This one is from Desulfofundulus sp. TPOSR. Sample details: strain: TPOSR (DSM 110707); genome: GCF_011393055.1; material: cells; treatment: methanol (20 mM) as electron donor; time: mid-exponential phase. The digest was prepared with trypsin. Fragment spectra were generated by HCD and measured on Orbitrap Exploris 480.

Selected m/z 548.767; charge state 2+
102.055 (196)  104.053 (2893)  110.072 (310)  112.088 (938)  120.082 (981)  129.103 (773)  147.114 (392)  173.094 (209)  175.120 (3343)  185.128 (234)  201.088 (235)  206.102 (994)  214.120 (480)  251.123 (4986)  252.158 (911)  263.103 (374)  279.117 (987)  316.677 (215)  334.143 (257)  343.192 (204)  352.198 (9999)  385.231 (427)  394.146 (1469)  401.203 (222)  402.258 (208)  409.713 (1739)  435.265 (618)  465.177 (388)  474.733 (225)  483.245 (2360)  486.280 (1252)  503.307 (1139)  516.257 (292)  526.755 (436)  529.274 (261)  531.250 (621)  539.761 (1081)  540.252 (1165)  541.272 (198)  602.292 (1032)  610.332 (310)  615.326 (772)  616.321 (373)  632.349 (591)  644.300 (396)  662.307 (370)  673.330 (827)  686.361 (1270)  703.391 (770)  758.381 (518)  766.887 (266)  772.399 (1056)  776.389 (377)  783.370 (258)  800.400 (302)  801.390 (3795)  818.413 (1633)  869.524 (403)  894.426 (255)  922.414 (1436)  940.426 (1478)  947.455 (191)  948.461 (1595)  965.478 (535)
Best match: MFDAETARR
Assignment confidence: firm, 99%
Competing matches: none
Mods: none | Molecular formula: C45H73N15O15S | Calculated mass: 1095.5131 Da | Share of listed intensity explained: 78% | Backbone bonds with an ion: 7 of 8 | Protein: short-chain-enoyl-CoA hydratase (SAMN02745219_02857, A0A1M6KEN0) | Peptide ends: one end was not made by the enzyme | Order not fixed by the main ion series: A7-R8
Marked peaks:
- y6(2+), 352.198
- a2, 251.123
- y7-NH3, 801.390
- y1, 175.120
- M immonium, 104.053
- y8(2+), 483.245
- y7(2+), 409.713
- y7, 818.413
- y8-NH3, 948.461
- b3, 394.146
- b8, 922.414
- y6-NH3, 686.361
- y4-NH3, 486.280
- p-NH3(2+), 540.252
- y4, 503.307
- p-H2O(2+), 539.761
- b2, 279.117
- F immonium, 120.082
- R-NH3 immonium, 112.088
- y4(2+), 252.158
- y5-NH3, 615.326
- y6, 703.391
- y5, 632.349
- y8, 965.478
- y3-NH3, 385.231
- b4, 465.177
- FD internal, 263.103
- y7-H2O, 800.400
- FDA internal, 334.143
- AE internal, 201.088
- y8-NH3(2+), 474.733
- y5(2+), 316.677
- TA internal, 173.094
- y3, 402.258
- y6-H2O(2+), 343.192
- E immonium, 102.055